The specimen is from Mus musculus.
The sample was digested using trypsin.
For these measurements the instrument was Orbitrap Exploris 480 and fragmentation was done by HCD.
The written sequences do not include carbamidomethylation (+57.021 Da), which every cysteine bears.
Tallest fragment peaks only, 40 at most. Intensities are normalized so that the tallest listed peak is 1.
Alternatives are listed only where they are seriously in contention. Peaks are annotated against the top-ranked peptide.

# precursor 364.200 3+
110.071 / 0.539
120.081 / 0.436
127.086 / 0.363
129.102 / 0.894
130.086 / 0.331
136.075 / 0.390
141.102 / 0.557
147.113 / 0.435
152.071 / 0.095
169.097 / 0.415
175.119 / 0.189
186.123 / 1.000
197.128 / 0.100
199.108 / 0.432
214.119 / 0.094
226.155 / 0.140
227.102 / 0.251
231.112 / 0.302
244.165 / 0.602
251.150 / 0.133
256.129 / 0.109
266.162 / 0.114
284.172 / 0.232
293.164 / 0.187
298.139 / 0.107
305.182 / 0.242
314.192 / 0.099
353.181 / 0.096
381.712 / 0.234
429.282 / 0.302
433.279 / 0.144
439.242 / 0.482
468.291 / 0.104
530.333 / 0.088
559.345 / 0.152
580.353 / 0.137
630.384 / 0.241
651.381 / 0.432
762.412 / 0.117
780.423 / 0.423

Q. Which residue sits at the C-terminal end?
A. K, lysine.

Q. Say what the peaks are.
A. {"120.081": "F immonium", "129.102": "y1-H2O", "130.086": "y1-NH3", "147.113": "y1", "186.123": "a2", "214.119": "b2", "293.164": "b3-H2O", "298.139": "int(PEA)", "305.182": "y3", "381.712": "y7-H2O²⁺", "433.279": "y4", "439.242": "y8²⁺", "651.381": "y6", "762.412": "y7-H2O", "780.423": "y7"}

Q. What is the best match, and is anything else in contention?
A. NVPEAFKGTK
Certainty: 99%

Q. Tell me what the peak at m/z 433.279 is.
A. The peak at m/z 433.279 comes from y4, that is, the last 4 residues (KGTK), charge 1+.